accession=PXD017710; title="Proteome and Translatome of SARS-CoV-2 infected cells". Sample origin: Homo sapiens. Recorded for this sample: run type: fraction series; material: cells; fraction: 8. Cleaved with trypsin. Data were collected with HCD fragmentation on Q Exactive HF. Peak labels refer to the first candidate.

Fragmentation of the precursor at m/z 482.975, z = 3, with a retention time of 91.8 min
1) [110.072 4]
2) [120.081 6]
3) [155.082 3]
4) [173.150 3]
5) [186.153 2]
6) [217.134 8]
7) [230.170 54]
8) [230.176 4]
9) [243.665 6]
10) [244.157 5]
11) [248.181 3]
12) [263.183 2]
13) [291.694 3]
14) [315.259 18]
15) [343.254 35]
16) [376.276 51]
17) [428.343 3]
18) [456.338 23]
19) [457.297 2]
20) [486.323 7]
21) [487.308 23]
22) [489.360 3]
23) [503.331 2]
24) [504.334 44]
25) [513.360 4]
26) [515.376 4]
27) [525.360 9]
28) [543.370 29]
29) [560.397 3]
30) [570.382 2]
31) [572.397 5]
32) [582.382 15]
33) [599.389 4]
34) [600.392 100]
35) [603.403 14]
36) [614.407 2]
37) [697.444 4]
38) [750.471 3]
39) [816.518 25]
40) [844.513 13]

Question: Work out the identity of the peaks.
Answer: 376.28 [y1]; 504.33 [y2]; 603.40 [y3]; 750.47 [y4]; 343.25 [b1]; 456.34 [b2]; 543.37 [b3]; 600.39 [b4]; 697.44 [b5]; 844.51 [b6]; 486.32 [y2-H2O]; 487.31 [y2-NH3]; 244.16 [y2-NH3++]; 525.36 [b3-H2O]; 582.38 [b4-H2O]; 315.26 [a1]; 428.34 [a2]; 515.38 [a3]; 572.40 [a4]; 816.52 [a6]; 155.08 [internal GP]; 120.08 [imm F]; 230.17 [tag ion]

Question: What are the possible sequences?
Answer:
1) [TMT6plex]-ILSGPFVQK[TMT6plex] - 99%

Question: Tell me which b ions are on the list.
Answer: b1, b2, b3, b4, b5 and b6.

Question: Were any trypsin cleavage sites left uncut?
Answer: Missed sites: 0.